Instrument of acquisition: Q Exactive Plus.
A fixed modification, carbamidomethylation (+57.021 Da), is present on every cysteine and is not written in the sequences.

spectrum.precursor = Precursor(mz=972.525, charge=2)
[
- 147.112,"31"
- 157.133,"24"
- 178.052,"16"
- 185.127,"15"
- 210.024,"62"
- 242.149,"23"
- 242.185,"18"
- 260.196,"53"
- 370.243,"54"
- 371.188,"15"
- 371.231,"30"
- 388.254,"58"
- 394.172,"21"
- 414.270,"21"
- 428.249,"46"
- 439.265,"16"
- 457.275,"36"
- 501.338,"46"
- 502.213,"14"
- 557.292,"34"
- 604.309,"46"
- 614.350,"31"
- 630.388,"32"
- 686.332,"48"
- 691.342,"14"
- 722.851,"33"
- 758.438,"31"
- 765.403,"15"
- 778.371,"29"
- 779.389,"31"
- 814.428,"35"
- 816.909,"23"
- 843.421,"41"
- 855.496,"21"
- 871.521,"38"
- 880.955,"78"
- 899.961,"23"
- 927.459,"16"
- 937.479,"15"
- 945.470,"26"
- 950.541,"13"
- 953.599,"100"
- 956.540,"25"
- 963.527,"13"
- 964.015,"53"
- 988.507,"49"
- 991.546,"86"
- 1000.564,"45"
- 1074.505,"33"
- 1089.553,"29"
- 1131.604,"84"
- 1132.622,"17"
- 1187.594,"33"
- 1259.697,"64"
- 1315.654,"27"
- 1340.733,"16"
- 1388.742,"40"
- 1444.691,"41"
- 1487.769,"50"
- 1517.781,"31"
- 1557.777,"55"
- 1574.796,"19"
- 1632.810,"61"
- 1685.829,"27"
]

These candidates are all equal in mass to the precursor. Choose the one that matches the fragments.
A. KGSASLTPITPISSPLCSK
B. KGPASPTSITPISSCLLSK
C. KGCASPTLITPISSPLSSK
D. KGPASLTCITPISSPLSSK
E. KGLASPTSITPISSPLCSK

The answer is E.

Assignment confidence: 99%
Peak identities:
y1	147.112
int GLA	242.149
b4	370.243
y3	394.172
b9(2+)	428.249
b5-H2O	439.265
b5	457.275
y5	604.309
y6	691.342
y7	778.371
y15-NH3(2+)	779.389
b9	855.496
y18-NH3(2+)	899.961
b10	956.540
parent-NH3(2+)	964.015
y9	988.507
y10	1089.553
b14	1340.733
y14	1487.769
y15-NH3	1557.777
y15	1574.796